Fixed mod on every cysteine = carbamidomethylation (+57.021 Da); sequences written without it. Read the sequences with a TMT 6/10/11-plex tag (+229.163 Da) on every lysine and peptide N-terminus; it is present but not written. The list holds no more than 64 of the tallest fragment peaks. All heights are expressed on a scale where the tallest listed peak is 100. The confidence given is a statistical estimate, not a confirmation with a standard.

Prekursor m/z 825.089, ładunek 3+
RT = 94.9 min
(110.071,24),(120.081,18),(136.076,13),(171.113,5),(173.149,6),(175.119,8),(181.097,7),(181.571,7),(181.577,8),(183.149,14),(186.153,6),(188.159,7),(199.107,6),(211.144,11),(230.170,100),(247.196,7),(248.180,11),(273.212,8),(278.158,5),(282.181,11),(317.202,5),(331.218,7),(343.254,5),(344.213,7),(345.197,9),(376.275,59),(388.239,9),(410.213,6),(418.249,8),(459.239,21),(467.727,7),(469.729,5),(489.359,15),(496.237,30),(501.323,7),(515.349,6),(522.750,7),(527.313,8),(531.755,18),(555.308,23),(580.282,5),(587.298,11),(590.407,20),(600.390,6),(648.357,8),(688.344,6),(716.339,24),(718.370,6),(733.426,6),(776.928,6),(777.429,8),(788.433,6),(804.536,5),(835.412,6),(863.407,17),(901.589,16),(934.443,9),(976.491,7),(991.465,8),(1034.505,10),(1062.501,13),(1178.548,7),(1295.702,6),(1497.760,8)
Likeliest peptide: NDQEFISDSFQQCLRK
Match probability: 0.99
Other candidates: none
Formula: C101[13C]8H171N27[15N]2O34S; Matched intensity: 40%; Backbone bonds with an ion: 8 of 15; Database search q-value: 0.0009; Source protein: Activating signal cointegrator 1 (Trip4, Q9QXN3); Species: Mus musculus; Precursor neutral mass: 2472.245 Da
Ion assignments:
- 230.170: intact tag
- 376.275: y1
- 716.339: b4
- 459.239: b2
- 120.081: Imm-F
- 863.407: b5
- 587.298: b3
- 648.357: y8 2+
- 1497.760: y10
- 976.491: b6
- 344.213: b1
- 1178.548: b8
- 835.412: a5
- 688.344: a4
- 515.349: y2-NH3
- 1295.702: y8

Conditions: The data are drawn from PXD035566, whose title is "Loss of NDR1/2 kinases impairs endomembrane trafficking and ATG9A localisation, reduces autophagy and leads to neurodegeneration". Species sampled: Mus musculus. Conditions of this sample: strain: C57BL/6J background; material: hippocampus; time: postnatal day 20; extract: total proteome (phospho-enrichment flow-through), high-pH reversed-phase fraction; tmt mix: 5 control and 5 Ndr1/2 double knockout hippocampi; fraction: high-pH fraction 4. The digest was prepared with trypsin. MS2 spectra: HCD, acquired on Orbitrap Eclipse.